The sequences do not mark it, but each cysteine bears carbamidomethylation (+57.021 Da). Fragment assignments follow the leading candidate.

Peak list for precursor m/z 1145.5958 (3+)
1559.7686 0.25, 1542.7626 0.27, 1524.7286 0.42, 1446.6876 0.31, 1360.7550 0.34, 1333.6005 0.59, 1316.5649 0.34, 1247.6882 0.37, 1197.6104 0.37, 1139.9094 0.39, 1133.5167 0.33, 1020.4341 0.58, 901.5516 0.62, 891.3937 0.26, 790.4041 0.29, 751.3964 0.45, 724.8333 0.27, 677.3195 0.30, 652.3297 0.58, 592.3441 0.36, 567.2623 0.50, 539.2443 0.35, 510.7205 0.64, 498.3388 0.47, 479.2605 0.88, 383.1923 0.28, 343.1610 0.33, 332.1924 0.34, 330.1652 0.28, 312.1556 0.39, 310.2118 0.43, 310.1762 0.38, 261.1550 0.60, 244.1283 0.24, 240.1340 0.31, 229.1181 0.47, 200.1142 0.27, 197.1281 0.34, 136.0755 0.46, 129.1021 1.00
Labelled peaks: 261.16 -> y2 | 332.19 -> y3 | 479.26 -> y4 | 240.13 -> y4(2+) | 592.34 -> y5 | 901.55 -> y8 | 1247.69 -> y11 | 1360.76 -> y12 | 200.11 -> b1 | 891.39 -> b7 | 1020.43 -> b8 | 510.72 -> b8(2+) | 1133.52 -> b9 | 567.26 -> b9(2+) | 1333.60 -> b11 | 1446.69 -> b12 | 1559.77 -> b13 | 129.10 -> y1-18 | 244.13 -> y2-17 | 1316.56 -> b11-17 | 1139.91 -> precursor-17(3+) | 197.13 -> internal VP | 310.21 -> internal PVL
Likeliest peptide: [Carbamyl]-RFEETGQELAELLEEEKLSCVPVLIFANK (confident, 99%)
Elemental formula: C152H244N38O50S | Share of listed intensity explained: 62% | Source protein: ADP-ribosylation factor-like protein 3 (ARL3, P36405) | Species: Homo sapiens

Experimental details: Species of origin: Homo sapiens. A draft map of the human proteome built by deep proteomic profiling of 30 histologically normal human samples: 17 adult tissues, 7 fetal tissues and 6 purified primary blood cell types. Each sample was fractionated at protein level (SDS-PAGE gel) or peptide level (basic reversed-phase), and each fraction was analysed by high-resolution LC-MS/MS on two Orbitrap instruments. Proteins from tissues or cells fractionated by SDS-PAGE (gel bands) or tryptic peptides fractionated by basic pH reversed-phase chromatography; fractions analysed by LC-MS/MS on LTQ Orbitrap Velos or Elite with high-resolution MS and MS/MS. Experimental condition: clinical group: histologically normal; time: fetal; material: testis; extract: basic reversed-phase peptide fractionation; method: basic reversed-phase fractionation, LTQ Orbitrap Elite; fraction: 23. The sample was digested using trypsin. Fragmentation was done with HCD.